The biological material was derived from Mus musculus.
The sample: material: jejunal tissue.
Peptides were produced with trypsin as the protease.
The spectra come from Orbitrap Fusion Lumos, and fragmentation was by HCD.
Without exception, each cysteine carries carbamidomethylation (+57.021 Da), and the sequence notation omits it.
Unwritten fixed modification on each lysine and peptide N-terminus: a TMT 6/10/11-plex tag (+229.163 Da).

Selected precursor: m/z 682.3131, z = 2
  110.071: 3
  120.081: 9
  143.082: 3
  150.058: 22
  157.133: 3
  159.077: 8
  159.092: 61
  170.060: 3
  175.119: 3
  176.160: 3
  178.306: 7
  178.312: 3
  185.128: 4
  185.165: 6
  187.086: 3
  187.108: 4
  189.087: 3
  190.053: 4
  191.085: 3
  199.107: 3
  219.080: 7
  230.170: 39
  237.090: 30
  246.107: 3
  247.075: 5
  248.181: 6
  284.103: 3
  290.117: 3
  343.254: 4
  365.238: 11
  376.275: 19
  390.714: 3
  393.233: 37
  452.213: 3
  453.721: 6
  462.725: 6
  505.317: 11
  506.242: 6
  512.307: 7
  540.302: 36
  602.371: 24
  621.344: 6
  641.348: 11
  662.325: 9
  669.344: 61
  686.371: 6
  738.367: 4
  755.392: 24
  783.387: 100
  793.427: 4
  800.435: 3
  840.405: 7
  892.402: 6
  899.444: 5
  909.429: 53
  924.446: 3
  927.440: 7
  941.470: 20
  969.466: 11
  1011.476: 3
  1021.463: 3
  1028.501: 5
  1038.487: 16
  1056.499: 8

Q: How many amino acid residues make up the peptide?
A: Peptide length = 9 residues.

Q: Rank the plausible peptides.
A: YFENWSASM
Match confidence: 99%

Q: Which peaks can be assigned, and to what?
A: 120.081 [immonium F] | 150.058 [y1] | 159.077 [int SA] | 159.092 [immonium W] | 219.080 [y2-H2O] | 230.170 [whole tag] | 237.090 [y2] | 246.107 [int SAS] | 290.117 [y3-H2O] | 365.238 [a1] | 393.233 [b1] | 512.307 [a2] | 540.302 [b2] | 641.348 [a3] | 669.344 [b3] | 755.392 [a4] | 783.387 [b4] | 941.470 [a5] | 969.466 [b5] | 1028.501 [a6] | 1038.487 [b6-H2O] | 1056.499 [b6]

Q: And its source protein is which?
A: Cytochrome c oxidase subunit 2 (Mtco2, P00405), residues 218 to 226; the same sequence is also encoded elsewhere (other genes: 1).

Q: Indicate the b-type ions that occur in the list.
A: b1, b2, b3, b4, b5 and b6.